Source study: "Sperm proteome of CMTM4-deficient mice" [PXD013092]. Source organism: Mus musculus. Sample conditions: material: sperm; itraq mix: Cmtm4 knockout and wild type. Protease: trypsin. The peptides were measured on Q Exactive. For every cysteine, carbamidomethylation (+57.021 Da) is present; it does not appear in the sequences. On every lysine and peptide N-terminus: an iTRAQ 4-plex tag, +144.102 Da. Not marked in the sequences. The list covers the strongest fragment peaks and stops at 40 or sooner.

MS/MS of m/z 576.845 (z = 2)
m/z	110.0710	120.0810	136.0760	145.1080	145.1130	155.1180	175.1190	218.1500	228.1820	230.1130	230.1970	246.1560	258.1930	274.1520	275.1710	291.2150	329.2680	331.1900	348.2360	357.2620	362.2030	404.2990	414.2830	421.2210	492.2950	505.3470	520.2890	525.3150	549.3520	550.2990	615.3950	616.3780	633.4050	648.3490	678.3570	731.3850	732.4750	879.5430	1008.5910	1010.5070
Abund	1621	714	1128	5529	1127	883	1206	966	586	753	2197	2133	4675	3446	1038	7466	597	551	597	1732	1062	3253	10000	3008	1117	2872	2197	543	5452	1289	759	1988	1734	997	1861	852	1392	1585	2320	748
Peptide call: EFVQTLK
Confidence in the match: almost certain
PTMs: only the fixed ones | Molecular formula: C48[13C]6H89N11[15N]2O14 | Intensity explained: 50% | Bond coverage: 6 of 6 | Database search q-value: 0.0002 | Order not shown by the fragments: none
Ions assigned:
291.2150,y1
404.2990,y2
505.3470,y3
633.4050,y4
732.4750,y5
879.5430,y6
274.1520,b1
421.2210,b2
520.2890,b3
648.3490,b4
615.3950,y4-H2O
616.3780,y4-NH3
731.3850,b5-H2O
246.1560,a1
492.2950,a3
230.1130,internal QT
120.0810,Imm-F
145.1080,tag ion